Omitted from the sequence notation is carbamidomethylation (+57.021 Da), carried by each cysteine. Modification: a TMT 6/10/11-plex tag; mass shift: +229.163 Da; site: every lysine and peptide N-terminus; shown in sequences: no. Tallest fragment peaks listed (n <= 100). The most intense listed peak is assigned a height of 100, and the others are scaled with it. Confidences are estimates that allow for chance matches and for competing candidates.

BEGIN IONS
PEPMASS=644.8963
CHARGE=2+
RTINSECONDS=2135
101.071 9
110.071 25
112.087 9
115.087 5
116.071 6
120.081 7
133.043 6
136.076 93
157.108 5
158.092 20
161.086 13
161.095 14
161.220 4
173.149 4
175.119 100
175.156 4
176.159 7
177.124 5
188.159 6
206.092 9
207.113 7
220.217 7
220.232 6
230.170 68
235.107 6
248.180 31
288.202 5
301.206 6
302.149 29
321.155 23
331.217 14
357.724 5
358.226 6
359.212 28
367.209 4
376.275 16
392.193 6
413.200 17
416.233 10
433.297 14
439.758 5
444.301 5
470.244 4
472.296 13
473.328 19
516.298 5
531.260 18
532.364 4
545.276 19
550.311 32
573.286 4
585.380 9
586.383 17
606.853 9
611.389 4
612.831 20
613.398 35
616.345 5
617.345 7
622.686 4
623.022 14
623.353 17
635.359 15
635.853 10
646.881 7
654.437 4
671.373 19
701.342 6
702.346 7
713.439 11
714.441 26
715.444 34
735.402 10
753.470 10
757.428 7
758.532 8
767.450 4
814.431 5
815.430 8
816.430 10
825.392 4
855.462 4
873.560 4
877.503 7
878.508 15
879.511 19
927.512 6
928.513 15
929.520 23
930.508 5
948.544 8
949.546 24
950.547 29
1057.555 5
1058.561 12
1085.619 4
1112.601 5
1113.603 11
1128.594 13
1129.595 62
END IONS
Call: ADDILVGK, good
Modifications: only the fixed ones
Formula: C52[13C]8H103N11[15N]2O17
Calculated monoisotopic mass: 1287.7804 Da
Error: -1.8 ppm
Explained intensity: 11%
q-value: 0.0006
Protein: DNA-directed RNA polymerase subunit beta (rpoB, A0ABX6NLD5)
Location: 879-886
Measured neutral mass: 1287.778 Da
Order not fixed by the main ion series: none
Peaks accounted for: 230.170 [tag ion]; 301.206 [b1+]; 376.275 [y1+]; 416.233 [b2+]; 433.297 [y2+]; 531.260 [b3+]; 532.364 [y3+]; 757.428 [b5+]; 758.532 [y5+]; 873.560 [y6+]

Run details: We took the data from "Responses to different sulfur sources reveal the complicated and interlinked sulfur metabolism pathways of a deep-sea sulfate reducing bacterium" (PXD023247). The sample was prepared from Oceanidesulfovibrio marinus. Sample conditions: run type: fraction series; strain: CS1; material: cells. Proteolysis: trypsin. Which instrument and fragmentation? Q Exactive Plus and HCD.